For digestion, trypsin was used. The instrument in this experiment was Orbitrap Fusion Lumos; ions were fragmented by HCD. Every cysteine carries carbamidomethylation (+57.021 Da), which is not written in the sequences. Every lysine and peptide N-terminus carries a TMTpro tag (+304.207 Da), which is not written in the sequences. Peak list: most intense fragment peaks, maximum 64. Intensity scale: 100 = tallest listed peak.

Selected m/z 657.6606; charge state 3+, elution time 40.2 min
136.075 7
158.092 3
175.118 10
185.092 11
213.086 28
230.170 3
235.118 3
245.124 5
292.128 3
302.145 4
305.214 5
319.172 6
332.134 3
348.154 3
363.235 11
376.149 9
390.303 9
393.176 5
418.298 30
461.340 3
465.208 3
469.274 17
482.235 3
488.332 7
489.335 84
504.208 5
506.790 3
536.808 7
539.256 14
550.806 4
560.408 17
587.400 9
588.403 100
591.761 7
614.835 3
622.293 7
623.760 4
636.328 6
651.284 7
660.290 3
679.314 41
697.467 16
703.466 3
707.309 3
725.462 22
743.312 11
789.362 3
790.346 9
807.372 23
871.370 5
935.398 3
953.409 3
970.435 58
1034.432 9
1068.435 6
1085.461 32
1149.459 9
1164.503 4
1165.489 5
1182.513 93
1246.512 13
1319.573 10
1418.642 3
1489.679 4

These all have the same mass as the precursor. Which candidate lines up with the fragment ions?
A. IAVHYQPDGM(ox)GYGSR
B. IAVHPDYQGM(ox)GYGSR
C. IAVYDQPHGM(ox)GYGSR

B - IAVHPDYQGM(ox)GYGSR. Matched b and y ions by option: 13 for A, 18 for B and 9 for C.

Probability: 99%
Fragment assignments:
m/z 588.40: b3
m/z 1182.51: y11-CH4SO
m/z 489.34: b2
m/z 970.44: y9-CH4SO
m/z 679.31: y7-CH4SO
m/z 1085.46: y10-CH4SO
m/z 418.30: b1
m/z 213.09: internal PD
m/z 807.37: y8-CH4SO
m/z 725.46: b4
m/z 469.27: b6++
m/z 560.41: a3
m/z 697.47: a4
m/z 539.26: y5
m/z 1246.51: y11
m/z 743.31: y7
m/z 185.09: internal PD-CO
m/z 363.24: b4++
m/z 1319.57: y12-CH4SO
m/z 175.12: y1
m/z 1034.43: y9
m/z 376.15: internal PDY
m/z 390.30: a1
m/z 1149.46: y10
m/z 622.29: y6-CH4SO
m/z 136.08: imm. Y
m/z 591.76: y11-CH4SO++
m/z 319.17: y3
m/z 636.33: parent-CH4SO+++
m/z 871.37: y8
m/z 504.21: internal PDYQ
m/z 245.12: y2-NH3
m/z 305.21: tag ion
m/z 550.81: b7++
m/z 623.76: y11++
m/z 1489.68: y14-CH4SO
m/z 302.15: y3-NH3
m/z 482.24: y4
m/z 1418.64: y13-CH4SO
m/z 158.09: y1-NH3
m/z 614.84: b8++
m/z 235.12: internal HP
m/z 461.34: a2
m/z 292.13: internal YQ
m/z 465.21: y4-NH3